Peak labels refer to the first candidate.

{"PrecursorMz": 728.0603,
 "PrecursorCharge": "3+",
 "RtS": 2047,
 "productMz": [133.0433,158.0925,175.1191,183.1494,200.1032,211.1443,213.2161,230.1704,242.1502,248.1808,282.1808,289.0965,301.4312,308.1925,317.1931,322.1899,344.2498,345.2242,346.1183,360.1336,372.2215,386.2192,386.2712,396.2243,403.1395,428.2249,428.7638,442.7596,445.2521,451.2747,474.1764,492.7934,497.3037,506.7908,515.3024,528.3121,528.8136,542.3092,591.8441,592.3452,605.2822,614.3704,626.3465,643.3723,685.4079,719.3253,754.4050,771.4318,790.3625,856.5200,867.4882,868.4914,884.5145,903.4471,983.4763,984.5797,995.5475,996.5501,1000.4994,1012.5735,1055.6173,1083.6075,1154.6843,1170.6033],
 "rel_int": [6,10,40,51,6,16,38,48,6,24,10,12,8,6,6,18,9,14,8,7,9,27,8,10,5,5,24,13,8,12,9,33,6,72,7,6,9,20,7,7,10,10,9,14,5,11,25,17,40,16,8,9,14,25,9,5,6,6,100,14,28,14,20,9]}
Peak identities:
175.1191,y1+ +R
317.1931,y3+ +AA
445.2521,y4+ +Q
605.2822,y5+ +C[Carbamidomethyl]
719.3253,y6+ +N
790.3625,y7+ +A
903.4471,y8+ +I
1000.4994,y9+ +P
1170.6033,y11+ +AV
386.2712,b1+ +[TMT6plex]-R
643.3723,b3+ +QE
322.1899,b3++
771.4318,b4+ +Q
386.2192,b4++
884.5145,b5+ +I
442.7596,b5++
1012.5735,b6+ +Q
506.7908,b6++
1083.6075,b7+ +A
542.3092,b7++
591.8441,b8++ +V
158.0925,y1-NH3+
428.2249,y4-NH3+
983.4763,y9-NH3+
497.3037,b2-NH3+
626.3465,b3-NH3+
754.4050,b4-NH3+
867.4882,b5-NH3+
995.5475,b6-NH3+
856.5200,a5+
984.5797,a6+
1055.6173,a7+
183.1494,int. PI-CO
200.1032,int. QA
211.1443,int. PI
242.1502,int. QI
282.1808,int. PIA
289.0965,int. C[Carbamidomethyl]Q
346.1183,int. ANC[Carbamidomethyl]
360.1336,int. C[Carbamidomethyl]QA
396.2243,int. QAVP
403.1395,int. NC[Carbamidomethyl]Q
474.1764,int. ANC[Carbamidomethyl]Q
133.0433,imm. C(cam)
230.1704,tag ion
592.3452,b8++ isotope
996.5501,b6-NH3+ isotope
Sequence: [TMT6plex]-RQEQIQAVPIANC[Carbamidomethyl]QAAR
Assignment confidence: 0.99
Theoretical neutral mass: 2181.1640 Da
Precursor error: -2.2 ppm
Explained intensity: 77%
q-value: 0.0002
Species: Mus musculus
Stretches of unproven order: Q2-E3

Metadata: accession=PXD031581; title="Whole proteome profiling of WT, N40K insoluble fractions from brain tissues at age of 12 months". The origin of the sample is Mus musculus. Sample conditions: run type: fraction series; material: hippocampus; time: 12 months of age; extract: RIPA-insoluble fraction (8 M urea, 2% SDS); tmt mix: wild type and N40K transgenic; fraction: 33. Digestion was done with trypsin. Acquisition details: instrument Q Exactive HF, fragmentation HCD.